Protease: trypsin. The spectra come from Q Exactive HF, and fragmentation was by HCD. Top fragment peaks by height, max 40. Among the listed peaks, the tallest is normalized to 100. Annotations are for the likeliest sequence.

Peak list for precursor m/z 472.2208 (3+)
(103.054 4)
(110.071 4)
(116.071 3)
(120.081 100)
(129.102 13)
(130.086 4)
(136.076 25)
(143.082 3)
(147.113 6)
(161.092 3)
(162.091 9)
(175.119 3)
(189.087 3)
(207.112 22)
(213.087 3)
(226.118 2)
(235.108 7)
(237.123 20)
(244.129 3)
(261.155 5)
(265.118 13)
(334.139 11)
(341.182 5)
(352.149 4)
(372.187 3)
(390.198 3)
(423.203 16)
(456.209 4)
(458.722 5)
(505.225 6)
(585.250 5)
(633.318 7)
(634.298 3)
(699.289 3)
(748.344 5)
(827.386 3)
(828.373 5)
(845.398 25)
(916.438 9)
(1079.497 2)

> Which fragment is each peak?
mz,ion
147.113,y1
261.155,y2
390.198,y3
505.225,y4
633.318,y5
748.344,y6
845.398,y7
423.203,y7^2
916.438,y8
458.722,y8^2
1079.497,y9
634.298,y11^2
235.108,b2
129.102,y1-H2O
130.086,y1-NH3
244.129,y2-NH3
372.187,y3-H2O
827.386,y7-H2O
828.373,y7-NH3
207.112,a2
161.092,int(ST-CO)
189.087,int(ST)
213.087,int(PD)
237.123,int(TY-CO)
265.118,int(TY)
334.139,int(STY-H2O)
341.182,int(PDK)
352.149,int(STY)
456.209,int(PDKD)
585.250,int(PDKDE)
699.289,int(PDKDEN)
120.081,Imm-F
136.076,Imm-Y

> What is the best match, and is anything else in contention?
1. FSTYAPDKDENK | very strong

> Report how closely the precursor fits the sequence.
The theoretical m/z is 472.2210, which gives an error of -0.5 ppm.

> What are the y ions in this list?
y1, y2, y3, y4, y5, y6, y7, y8, y9 and y11.

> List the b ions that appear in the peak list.
b2.